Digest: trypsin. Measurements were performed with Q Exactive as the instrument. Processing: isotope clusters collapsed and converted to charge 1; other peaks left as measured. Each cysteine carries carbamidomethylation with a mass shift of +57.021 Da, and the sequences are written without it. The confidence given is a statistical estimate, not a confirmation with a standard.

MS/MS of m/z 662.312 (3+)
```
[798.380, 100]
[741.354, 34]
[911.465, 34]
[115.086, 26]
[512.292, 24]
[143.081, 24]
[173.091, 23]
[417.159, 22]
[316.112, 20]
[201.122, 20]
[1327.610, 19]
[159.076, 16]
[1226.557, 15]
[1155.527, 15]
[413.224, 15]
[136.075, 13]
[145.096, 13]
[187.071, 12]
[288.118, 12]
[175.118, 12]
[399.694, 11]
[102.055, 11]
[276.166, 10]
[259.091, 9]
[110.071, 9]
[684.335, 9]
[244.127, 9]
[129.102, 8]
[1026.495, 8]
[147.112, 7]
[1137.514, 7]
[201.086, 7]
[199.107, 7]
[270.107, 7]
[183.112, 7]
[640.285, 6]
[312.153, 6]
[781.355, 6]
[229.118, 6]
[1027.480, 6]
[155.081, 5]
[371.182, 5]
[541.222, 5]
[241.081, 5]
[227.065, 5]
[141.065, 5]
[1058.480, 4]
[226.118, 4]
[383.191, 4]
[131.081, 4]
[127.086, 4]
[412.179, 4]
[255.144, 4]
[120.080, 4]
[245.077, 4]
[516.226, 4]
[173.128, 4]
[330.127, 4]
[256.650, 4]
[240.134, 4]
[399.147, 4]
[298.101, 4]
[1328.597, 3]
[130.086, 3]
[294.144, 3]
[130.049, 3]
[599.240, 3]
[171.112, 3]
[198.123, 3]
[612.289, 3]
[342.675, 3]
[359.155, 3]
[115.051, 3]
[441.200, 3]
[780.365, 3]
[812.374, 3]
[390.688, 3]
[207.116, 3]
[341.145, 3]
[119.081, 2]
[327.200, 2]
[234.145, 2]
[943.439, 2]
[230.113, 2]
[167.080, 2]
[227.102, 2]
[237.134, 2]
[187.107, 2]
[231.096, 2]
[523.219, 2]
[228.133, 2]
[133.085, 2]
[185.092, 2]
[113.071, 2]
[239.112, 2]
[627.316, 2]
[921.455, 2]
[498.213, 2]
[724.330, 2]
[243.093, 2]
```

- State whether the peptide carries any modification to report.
  None.

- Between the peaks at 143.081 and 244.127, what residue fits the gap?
  The step is 101.046; threonine (T) has residue mass 101.048 and matches it.

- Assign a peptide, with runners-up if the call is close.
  {"AATGEEVTAEDLGGGDVHTR": "99%"}

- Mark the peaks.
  [(798.380, "y8"), (741.354, "y7"), (911.465, "y9"), (115.086, "a2"), (512.292, "y4"), (143.081, "b2"), (173.091, "internal AT"), (417.159, "internal TGEE"), (316.112, "internal GEE"), (201.122, "internal VT"), (1327.610, "y13"), (159.076, "internal TG"), (1226.557, "y12"), (1155.527, "y11"), (413.224, "y3"), (145.096, "internal AT-CO"), (187.071, "internal GE"), (288.118, "internal TGE"), (175.118, "y1"), (399.694, "y8 2+"), (102.055, "imm. E"), (276.166, "y2"), (259.091, "internal EE"), (110.071, "imm. H"), (684.335, "y6"), (244.127, "b3"), (1026.495, "y10"), (1137.514, "y11-H2O"), (201.086, "internal AE"), (270.107, "internal TGE-H2O"), (183.112, "internal VT-H2O"), (640.285, "b7-H2O"), (781.355, "y8-NH3"), (229.118, "internal EV"), (155.081, "internal AT-H2O"), (371.182, "y7 2+"), (541.222, "b6-H2O"), (241.081, "internal EE-H2O"), (227.065, "internal ED-H2O"), (141.065, "internal TG-H2O"), (226.118, "b3-H2O"), (131.081, "internal TG-CO"), (412.179, "b5-H2O"), (245.077, "internal ED"), (173.128, "internal VT-CO"), (256.650, "y4 2+"), (298.101, "internal GEE-H2O"), (171.112, "internal LG"), (342.675, "y6 2+"), (359.155, "internal ATGE"), (115.051, "internal GG"), (780.365, "y8-H2O"), (812.374, "b9-H2O"), (390.688, "y8-H2O 2+"), (207.116, "y3 2+"), (230.113, "internal ATG"), (237.134, "internal VH"), (231.096, "internal EE-CO"), (228.133, "internal LGG"), (239.112, "internal HT"), (627.316, "y5"), (724.330, "y7-NH3")]